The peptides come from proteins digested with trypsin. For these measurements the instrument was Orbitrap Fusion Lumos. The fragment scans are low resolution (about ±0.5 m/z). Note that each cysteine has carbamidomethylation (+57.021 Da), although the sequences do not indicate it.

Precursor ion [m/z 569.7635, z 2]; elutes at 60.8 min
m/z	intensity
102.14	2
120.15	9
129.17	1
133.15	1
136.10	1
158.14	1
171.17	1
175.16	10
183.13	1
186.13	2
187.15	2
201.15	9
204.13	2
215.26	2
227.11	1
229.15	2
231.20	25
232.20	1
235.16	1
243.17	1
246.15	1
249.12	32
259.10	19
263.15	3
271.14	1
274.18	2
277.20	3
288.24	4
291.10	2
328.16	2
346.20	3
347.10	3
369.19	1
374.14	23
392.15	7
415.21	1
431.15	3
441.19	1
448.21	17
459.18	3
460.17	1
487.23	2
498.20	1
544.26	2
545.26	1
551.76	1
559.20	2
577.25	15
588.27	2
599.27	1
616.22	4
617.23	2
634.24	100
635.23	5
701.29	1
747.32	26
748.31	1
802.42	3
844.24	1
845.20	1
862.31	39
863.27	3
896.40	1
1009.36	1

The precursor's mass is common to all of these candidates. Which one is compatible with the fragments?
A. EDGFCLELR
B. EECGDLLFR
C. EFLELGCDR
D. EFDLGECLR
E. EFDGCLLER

D, which is EFDLGECLR. Matched b and y fragment ions: 4 for A, 4 for B, 4 for C, 11 for D and 7 for E.

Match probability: 99%
Fragment ions: y5 = 634.24, y7 = 862.31, a2 = 249.12, y6 = 747.32, b3-H2O = 374.14, b2-H2O = 259.10, y3 = 448.21, y4 = 577.25, y1 = 175.16, Imm-F = 120.15, b3 = 392.15, y5 M+1 = 635.23, y2 = 288.24, y5-H2O = 616.22, y3-NH3 = 431.15, y7 M+1 = 863.27, b2 = 277.20, b5-H2O = 544.26, y6 M+1 = 748.31, b5-H2O M+1 = 545.26